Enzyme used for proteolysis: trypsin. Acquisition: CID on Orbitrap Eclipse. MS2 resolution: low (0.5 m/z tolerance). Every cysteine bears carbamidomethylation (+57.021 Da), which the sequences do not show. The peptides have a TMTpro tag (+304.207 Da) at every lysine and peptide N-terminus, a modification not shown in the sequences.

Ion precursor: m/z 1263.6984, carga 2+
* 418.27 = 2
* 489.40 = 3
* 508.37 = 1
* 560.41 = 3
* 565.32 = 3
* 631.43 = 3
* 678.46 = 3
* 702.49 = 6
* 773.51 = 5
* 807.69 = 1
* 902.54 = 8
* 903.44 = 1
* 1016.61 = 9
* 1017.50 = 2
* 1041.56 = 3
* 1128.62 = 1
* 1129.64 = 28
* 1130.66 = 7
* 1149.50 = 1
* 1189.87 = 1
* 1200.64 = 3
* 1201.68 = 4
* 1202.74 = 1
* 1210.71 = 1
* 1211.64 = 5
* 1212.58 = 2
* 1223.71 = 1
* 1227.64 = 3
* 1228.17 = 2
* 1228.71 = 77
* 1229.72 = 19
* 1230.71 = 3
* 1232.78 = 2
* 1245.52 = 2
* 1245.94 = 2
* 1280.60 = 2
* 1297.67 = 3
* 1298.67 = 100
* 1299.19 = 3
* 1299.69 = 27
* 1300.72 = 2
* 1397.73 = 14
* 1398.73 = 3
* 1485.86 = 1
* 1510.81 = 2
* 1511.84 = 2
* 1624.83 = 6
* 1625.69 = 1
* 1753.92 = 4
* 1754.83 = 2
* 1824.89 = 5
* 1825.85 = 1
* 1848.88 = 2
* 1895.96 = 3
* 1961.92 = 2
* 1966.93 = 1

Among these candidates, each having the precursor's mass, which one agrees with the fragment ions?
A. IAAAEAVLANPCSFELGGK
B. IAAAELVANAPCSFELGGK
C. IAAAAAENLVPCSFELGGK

IAAAAAENLVPCSFELGGK, listed as C. Matched b and y ions stand at 17 for A, 17 for B and 27 for C.

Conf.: 99%
Assigned peaks:
1298.67 y9+
1228.71 b10+
1129.64 b9+
1229.72 b10+ isotope
1397.73 y10+
1016.61 b8+
902.54 b7+
1130.66 b9+ isotope
1624.83 y12+
702.49 b5+
1824.89 y14+
1211.64 b10-NH3+
773.51 b6+
1201.68 y8+
1753.92 y13+
565.32 y3+
1398.73 y10+ isotope
631.43 b4+
678.46 y4+
1895.96 y15+
1041.56 y7+
560.41 b3+
489.40 b2+
1200.64 a10+
1510.81 y11+
418.27 b1+
1961.92 b16+
1280.60 y9-H2O+
1212.58 b10-NH3+ isotope
1017.50 b8+ isotope
1754.83 y13+ isotope
1511.84 y11+ isotope
1210.71 b10-H2O+
508.37 y2+
1202.74 y8+ isotope
1825.85 y14+ isotope
1485.86 b12+
1625.69 y12+ isotope
903.44 b7+ isotope